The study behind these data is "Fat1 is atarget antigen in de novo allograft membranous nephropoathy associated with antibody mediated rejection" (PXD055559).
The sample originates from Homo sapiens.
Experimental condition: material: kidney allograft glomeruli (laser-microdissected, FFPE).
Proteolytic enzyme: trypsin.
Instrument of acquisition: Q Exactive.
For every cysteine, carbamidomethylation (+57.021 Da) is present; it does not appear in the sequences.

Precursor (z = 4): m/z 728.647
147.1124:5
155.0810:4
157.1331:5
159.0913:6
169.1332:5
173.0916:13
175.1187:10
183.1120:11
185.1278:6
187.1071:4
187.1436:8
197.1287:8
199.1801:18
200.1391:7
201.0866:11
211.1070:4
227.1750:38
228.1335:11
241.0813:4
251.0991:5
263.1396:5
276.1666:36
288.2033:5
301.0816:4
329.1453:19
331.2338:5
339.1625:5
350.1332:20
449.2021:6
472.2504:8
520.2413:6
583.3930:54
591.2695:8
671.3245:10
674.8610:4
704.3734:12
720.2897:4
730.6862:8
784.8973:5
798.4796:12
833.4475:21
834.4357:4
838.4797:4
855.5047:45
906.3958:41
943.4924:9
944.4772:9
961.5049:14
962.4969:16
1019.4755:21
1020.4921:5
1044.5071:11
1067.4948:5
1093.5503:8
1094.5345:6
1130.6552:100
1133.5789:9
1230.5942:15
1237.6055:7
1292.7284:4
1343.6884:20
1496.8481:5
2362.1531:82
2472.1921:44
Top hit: ADYVALAIVDGHLQLSYNLGSQPVVLR, probability 90%
Explained intensity: 18%
Cleavages seen: 8 of 26
Measured neutral mass: 2910.559 Da
Order taken from the database: A1-Y3, L6-L19, S21-Q22, P23-V25
What each peak is:
583.39	y5
855.50	y8
350.13	b3
798.48	y7
175.12	y1
449.20	b4
520.24	b5
288.20	y2
838.48	y8-17